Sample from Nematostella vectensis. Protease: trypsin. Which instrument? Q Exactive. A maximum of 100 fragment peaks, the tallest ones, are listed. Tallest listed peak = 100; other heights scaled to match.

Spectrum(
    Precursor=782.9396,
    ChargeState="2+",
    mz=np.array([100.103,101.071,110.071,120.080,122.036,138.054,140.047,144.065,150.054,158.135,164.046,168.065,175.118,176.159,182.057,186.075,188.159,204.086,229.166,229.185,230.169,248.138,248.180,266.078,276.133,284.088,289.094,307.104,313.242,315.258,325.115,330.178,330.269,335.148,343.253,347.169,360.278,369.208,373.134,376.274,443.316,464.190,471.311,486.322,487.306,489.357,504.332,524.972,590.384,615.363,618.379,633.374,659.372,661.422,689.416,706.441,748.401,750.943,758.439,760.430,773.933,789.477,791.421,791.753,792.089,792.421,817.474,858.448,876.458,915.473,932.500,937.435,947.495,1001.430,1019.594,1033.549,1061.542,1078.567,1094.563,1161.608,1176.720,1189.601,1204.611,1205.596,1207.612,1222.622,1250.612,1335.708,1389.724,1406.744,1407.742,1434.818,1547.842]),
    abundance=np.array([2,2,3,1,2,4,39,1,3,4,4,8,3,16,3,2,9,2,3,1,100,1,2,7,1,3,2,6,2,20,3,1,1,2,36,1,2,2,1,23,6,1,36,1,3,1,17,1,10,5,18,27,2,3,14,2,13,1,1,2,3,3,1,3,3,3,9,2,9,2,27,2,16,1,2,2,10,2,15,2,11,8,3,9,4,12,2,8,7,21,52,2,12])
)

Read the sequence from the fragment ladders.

Converting the precursor at m/z 782.9396 (2+) to neutral mass gives 1563.865 Da.

y series, reading in from the C-terminus, initial value water plus a proton (19.018):
y1 376.274: +357.256 = K(+229.16)
y2 504.332: +128.058 = Q
y3 633.374: +129.042 = E
y4 748.401: +115.027 = D
y5 876.458: +128.057 = Q
y6 947.495: +71.037 = A
y7 1094.563: +147.068 = F
y8 1222.622: +128.059 = Q
From the final y ion to the full peptide (MH+): 342.25 = L/I with the terminal +229.16

The b-ion series, read from the N-terminus, with a start of 1.007 (one proton):
b1 343.253: +342.246 = L/I with the terminal +229.16
b2 471.311: +128.058 = Q
b3 618.379: +147.068 = F
b4 689.416: +71.037 = A
b5 817.474: +128.058 = Q
b6 932.500: +115.026 = D
b7 1061.542: +129.042 = E
b8 1189.601: +128.059 = Q
From the last b ion to the whole peptide (MH+ - H2O): 357.26 = K(+229.16)

Sequence matched: [TMT6plex]-LQFAQDEQK[TMT6plex] (theoretical mass 1563.866 Da). Note that the steps do not separate L from I.

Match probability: 99%
Peak labels:
| m/z | ion |
|---|---|
| 101.071 | imm. Q |
| 120.080 | imm. F |
| 230.169 | tag ion |
| 248.138 | internal QF-CO |
| 276.133 | internal QF |
| 315.258 | a1 |
| 343.253 | b1 |
| 347.169 | internal QFA |
| 373.134 | internal QDE |
| 376.274 | y1 |
| 443.316 | a2 |
| 471.311 | b2 |
| 486.322 | y2-H2O |
| 487.306 | y2-NH3 |
| 504.332 | y2 |
| 590.384 | a3 |
| 615.363 | y3-H2O |
| 618.379 | b3 |
| 633.374 | y3 |
| 661.422 | a4 |
| 689.416 | b4 |
| 748.401 | y4 |
| 773.933 | precursor-H2O++ |
| 789.477 | a5 |
| 817.474 | b5 |
| 858.448 | y5-H2O |
| 876.458 | y5 |
| 915.473 | b6-NH3 |
| 932.500 | b6 |
| 947.495 | y6 |
| 1033.549 | a7 |
| 1061.542 | b7 |
| 1094.563 | y7 |
| 1161.608 | a8 |
| 1189.601 | b8 |
| 1204.611 | y8-H2O |
| 1205.596 | y8-NH3 |
| 1222.622 | y8 |